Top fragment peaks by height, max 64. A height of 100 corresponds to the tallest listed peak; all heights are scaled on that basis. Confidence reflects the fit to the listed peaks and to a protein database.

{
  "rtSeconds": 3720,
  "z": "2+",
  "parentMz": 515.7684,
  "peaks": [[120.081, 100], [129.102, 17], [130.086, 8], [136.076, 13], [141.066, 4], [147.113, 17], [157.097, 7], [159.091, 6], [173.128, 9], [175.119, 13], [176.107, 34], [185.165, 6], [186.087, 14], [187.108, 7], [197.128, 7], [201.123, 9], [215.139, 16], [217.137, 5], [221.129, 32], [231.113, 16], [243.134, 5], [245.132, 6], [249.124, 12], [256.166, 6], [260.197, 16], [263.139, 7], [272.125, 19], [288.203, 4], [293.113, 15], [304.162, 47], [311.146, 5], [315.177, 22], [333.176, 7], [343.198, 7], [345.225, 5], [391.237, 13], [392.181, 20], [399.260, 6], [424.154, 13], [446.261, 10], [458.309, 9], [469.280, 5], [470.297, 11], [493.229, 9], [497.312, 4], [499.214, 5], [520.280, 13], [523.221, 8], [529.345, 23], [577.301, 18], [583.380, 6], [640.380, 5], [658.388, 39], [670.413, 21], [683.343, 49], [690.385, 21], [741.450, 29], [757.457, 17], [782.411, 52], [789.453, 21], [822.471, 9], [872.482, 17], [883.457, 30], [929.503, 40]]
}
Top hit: FTVYEMIK - 99%
Chemical formula: C49H75N9O13S
Backbone bonds with an ion: 7 of 7
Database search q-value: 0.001
Stretches of unproven order: none
Identified fragments:
ion	m/z
Imm-F	120.081
y6	782.411
y5	683.343
a2	221.129
y7	883.457
internal-VYE	392.181
y1-H2O	129.102
y1	147.113
y2	260.197
b2-H2O	231.113
y3	391.237
internal-YEM	424.154
Imm-Y	136.076
y4	520.280
b2	249.124
internal-TVYE	493.229
y1-NH3	130.086
internal-VYEM	523.221

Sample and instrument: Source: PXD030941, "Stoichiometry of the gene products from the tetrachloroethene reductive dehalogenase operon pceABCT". Protease used: trypsin. Instrument used: Orbitrap Exploris 480.